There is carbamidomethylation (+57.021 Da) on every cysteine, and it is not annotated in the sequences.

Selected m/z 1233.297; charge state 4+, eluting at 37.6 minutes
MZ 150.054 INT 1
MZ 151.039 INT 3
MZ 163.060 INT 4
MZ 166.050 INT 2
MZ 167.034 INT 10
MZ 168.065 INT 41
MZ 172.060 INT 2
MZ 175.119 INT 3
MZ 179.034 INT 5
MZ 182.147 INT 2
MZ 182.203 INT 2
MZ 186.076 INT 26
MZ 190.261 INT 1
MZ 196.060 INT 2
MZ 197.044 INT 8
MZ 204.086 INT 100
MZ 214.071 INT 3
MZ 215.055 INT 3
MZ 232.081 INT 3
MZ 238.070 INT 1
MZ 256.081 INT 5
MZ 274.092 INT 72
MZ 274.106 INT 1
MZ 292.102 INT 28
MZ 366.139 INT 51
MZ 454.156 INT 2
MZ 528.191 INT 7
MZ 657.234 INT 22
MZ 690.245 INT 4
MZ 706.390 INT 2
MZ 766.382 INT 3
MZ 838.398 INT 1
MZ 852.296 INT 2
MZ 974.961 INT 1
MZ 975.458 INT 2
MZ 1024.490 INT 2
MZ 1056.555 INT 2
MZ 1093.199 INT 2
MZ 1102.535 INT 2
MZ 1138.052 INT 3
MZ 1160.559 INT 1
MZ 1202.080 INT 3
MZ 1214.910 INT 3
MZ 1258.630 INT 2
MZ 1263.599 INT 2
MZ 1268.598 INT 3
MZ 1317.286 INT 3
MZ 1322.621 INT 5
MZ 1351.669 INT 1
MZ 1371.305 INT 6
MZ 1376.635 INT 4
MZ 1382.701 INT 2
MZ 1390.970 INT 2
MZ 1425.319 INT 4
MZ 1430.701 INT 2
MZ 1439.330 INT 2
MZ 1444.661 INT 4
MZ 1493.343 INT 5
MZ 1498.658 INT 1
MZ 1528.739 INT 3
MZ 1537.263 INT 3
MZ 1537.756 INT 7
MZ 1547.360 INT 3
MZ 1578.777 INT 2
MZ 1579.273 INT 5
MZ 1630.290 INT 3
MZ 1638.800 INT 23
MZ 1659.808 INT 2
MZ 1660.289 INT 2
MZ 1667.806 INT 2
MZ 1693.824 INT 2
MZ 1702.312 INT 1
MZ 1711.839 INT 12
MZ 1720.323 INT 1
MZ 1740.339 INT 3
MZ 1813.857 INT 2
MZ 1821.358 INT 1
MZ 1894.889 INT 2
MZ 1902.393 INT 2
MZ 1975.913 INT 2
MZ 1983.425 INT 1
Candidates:
#1 VN[Glycan:HexNAc3Hex5Fuc1NeuAc1]GTWLQAGVVSWGEGCAQPNRPGIYTR: 0.90
Modified residues: an N-glycan of composition HexNAc3Hex5Fuc1NeuAc1 on N2; Chemical formula: C206H321N45O92S; Bonds covered: 11 of 27; Neutral mass: 4929.159 Da; Residues the ladder does not order: V1-N2, G3-T4, G9-V10, S12-W13, G14-R22, P23-T27
Fragment ions:
y1+	175.12
y6+	706.39
y15++	838.40
y17++	974.96
y18++	1024.49
y20++	1102.54
y21++	1138.05
y22++	1202.08
y23++	1258.63
y24++	1351.67
y26++	1430.70
y9-NH3+	1056.56
oxonium HexNAc-2H2O	168.07
oxonium HexNAc-H2O	186.08
oxonium HexNAc	204.09
oxonium NeuAc-H2O	274.09
oxonium NeuAc	292.10
oxonium HexHexNAc	366.14
oxonium Hex2HexNAc	528.19
oxonium HexHexNAcNeuAc	657.23
Y2+++	1160.56
Y4+++	1268.60
Y5+++	1322.62
Y0++	1537.26
Y1++	1638.80
Y1+Fuc++	1711.84
Y2++	1740.34
Y3++	1821.36
Y4++	1902.39
Y5++	1983.43
y17++ iso1	975.46
Y0++ iso1	1537.76

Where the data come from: Digestion was done with trypsin. For these spectra the fragmentation method was HCD.